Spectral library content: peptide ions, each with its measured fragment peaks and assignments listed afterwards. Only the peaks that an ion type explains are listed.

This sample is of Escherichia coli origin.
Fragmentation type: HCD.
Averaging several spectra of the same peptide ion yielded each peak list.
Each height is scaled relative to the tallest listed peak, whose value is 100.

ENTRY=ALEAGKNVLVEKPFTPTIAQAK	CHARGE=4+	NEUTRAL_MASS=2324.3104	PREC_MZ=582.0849
1073.607 / 86 = y_10
976.554 / 13 = y_9
896.526 / 14 = b_9
829.486 / 22 = y_8
783.442 / 48 = b_8
728.437 / 100 = y_7
710.427 / 24 = y_7-H2O
684.374 / 46 = b_7
601.356 / 16 = y_11++
530.335 / 41 = y_5
474.276 / 16 = internal KPFT
417.249 / 53 = y_4
364.722 / 40 = y_7++
329.184 / 16 = y_3-NH3
327.204 / 13 = internal NVL
314.173 / 17 = b_3
258.147 / 14 = internal EK
245.130 / 24 = internal PF
240.136 / 59 = internal EK-H2O
218.153 / 24 = y_2
217.136 / 28 = internal PF-CO
215.141 / 19 = internal TI
186.124 / 27 = internal GK
185.130 / 85 = b_2
ID confidence: probable, 85%
Other candidates: ALEAGKNVLVEKPFTPTLAQAK [unlikely, 10%]